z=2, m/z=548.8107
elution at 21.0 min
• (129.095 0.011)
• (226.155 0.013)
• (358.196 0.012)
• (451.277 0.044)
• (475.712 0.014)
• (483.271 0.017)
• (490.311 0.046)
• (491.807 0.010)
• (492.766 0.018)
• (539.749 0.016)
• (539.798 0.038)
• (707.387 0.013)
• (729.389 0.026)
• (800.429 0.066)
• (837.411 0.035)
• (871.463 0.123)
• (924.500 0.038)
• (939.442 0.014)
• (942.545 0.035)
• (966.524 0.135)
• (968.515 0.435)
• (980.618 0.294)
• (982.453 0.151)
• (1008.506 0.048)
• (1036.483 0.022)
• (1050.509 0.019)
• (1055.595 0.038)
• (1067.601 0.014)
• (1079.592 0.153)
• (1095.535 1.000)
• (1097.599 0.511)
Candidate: KPAASRQPEL (prob. 99%)
Formula: C47H81N15O15
Calculated mass: 1095.6037 Da
Share of listed intensity explained: 21%
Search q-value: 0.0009
Measured neutral mass: 1095.607 Da
Order taken from the database: S5-Q7, P8-L10
Annotation:
226.155	b2
358.196	y3
483.271	int. PAASR
539.798	p-H2O^2+
729.389	y6
800.429	y7
871.463	y8
968.515	y9

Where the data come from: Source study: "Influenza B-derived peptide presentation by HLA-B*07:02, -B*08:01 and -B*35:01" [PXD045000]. This sample is of Homo sapiens origin. The sample: strain: C1R.B*07:02; material: B-lymphoblastoid cells; genotype: transfected with HLA-B*07:02; treatment: uninfected; extract: HLA class I peptides immunopurified with W6/32 antibody; fraction: pool 8. Digestion protocol: none (no protease). Run on Q Exactive.